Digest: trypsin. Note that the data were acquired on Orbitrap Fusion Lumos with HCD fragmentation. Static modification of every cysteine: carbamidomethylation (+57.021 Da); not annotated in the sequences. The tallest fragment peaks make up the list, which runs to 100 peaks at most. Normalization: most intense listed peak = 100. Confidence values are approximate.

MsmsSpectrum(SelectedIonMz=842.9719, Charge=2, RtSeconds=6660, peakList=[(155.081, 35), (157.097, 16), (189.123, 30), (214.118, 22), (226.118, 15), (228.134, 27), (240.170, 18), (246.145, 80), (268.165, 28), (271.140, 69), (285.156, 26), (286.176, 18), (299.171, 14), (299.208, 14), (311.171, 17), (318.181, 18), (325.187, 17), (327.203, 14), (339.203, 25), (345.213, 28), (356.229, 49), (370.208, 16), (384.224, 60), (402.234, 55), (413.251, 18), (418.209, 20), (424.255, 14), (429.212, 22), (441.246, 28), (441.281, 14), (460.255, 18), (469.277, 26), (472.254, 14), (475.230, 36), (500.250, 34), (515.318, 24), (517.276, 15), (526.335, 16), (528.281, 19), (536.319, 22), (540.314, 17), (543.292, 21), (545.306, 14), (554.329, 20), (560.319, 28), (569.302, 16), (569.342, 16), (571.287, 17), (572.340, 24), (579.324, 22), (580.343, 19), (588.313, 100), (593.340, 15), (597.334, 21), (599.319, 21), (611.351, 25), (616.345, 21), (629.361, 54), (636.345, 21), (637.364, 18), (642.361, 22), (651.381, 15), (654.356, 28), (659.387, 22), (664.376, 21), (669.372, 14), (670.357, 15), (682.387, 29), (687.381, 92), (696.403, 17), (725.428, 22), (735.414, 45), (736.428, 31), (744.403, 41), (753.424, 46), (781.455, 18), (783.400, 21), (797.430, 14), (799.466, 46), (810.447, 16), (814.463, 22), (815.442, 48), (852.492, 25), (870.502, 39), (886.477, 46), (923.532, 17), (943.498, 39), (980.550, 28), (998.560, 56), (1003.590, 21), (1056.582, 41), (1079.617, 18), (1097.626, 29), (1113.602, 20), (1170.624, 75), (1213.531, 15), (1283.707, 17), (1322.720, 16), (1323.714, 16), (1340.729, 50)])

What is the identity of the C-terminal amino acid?
It is leucine or isoleucine (L/I).

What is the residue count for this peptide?
20 residues in total.

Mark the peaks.
y2: 189.123
y3: 246.145
y4: 345.213
y5: 402.234
y6: 515.318
y7: 572.340
y8: 629.361
y10: 799.466
y11: 870.502
y13: 998.560
y14: 1097.626
b3: 271.140
b4: 418.209
b5: 475.230
b6: 588.313
b7: 687.381
b8: 744.403
b9: 815.442
b10: 886.477
b11: 943.498
b12: 1056.582
b13: 1113.602
b14: 1170.624
b15: 1283.707
b16: 1340.729
y3-H2O: 228.134
y4-H2O: 327.203
b6-NH3: 571.287
b7-H2O: 669.372
b7-NH3: 670.357
b9-H2O: 797.430
b16-H2O: 1322.720
b16-NH3: 1323.714
a6: 560.319
a7: 659.387
VG internal: 157.097
GVG internal: 214.118
GLGG internal: 285.156
VGAA internal: 299.171
FGL internal: 318.181

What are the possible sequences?
* AAQFGLVGAAGLGGLGVGGL [99%]

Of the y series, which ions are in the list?
y2, y3, y4, y5, y6, y7, y8, y10, y11, y13 and y14.